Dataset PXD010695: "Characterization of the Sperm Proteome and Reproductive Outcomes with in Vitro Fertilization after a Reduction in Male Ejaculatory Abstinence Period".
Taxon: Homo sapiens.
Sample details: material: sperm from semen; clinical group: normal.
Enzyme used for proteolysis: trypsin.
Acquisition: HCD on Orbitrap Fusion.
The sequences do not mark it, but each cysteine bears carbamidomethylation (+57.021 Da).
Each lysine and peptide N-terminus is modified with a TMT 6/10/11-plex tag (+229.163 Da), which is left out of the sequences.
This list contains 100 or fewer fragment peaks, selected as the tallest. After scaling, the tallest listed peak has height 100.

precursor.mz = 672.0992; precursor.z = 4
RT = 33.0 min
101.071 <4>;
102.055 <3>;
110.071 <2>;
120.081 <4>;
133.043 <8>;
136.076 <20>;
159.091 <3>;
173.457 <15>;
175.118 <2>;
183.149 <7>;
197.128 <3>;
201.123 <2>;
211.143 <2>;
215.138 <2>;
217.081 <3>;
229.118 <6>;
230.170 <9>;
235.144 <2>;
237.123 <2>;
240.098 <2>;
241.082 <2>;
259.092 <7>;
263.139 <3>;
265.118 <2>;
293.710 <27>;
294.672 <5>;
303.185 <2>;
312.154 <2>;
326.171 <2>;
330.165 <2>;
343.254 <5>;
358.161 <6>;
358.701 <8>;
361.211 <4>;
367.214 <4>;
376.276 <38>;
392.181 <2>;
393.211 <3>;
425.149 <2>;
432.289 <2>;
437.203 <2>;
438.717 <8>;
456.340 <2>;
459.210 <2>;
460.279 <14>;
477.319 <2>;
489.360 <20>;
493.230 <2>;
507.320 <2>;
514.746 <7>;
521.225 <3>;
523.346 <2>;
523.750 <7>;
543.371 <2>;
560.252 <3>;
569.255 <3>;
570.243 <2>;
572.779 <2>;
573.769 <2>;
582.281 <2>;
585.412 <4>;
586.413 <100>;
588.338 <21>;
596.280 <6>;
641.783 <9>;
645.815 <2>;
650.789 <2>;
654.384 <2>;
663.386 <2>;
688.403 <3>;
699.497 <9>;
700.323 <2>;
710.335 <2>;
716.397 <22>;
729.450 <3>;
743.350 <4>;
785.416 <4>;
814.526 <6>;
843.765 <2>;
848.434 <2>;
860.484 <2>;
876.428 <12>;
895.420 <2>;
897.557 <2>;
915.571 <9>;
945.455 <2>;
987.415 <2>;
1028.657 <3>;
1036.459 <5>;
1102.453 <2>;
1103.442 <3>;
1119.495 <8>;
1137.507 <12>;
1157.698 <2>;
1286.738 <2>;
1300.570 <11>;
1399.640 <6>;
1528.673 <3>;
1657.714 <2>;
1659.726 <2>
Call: MVQQCCTYVEEITDLPIK
P(correct): 0.99
Modified residues: only the fixed ones; Calculated monoisotopic mass: 2684.3629 Da; Matched intensity: 74%; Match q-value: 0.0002; Organism: Homo sapiens; Neutral mass: 2684.368 Da; Order taken from the database: none
Assignments: 101.071 is Imm-Q; 102.055 is Imm-E; 133.043 is Imm-C(cam); 136.076 is Imm-Y; 183.149 is internal-LP-28; 197.128 is internal-IT-18; 201.123 is internal-VE-28; 211.143 is internal-LP; 215.138 is internal-IT; 217.081 is internal-TD; 229.118 is internal-VE; 230.170 is whole tag; 235.144 is internal-YV-28; 237.123 is internal-TY-28; 241.082 is internal-EE-18; 259.092 is internal-EE; 263.139 is internal-YV; 265.118 is internal-TY; 293.710 is y3^2; 312.154 is internal-ITD-18; 326.171 is internal-DLP; 330.165 is internal-ITD; 358.161 is internal-VEE; 361.211 is b1; 376.276 is y1; 392.181 is internal-YVE; 425.149 is internal-CTY; 432.289 is a2; 459.210 is internal-EITD; 460.279 is b2; 489.360 is y2; 493.230 is internal-TYVE; 521.225 is internal-YVEE; 586.413 is y3; 588.338 is b3; 688.403 is a4; 699.497 is y4; 716.397 is b4; 814.526 is y5; 848.434 is a5; 876.428 is b5; 897.557 is y6-18; 915.571 is y6; 1028.657 is y7; 1036.459 is b6; 1119.495 is b7-18; 1137.507 is b7; 1157.698 is y8; 1286.738 is y9; 1300.570 is b8; 1399.640 is b9; 1528.673 is b10; 1657.714 is b11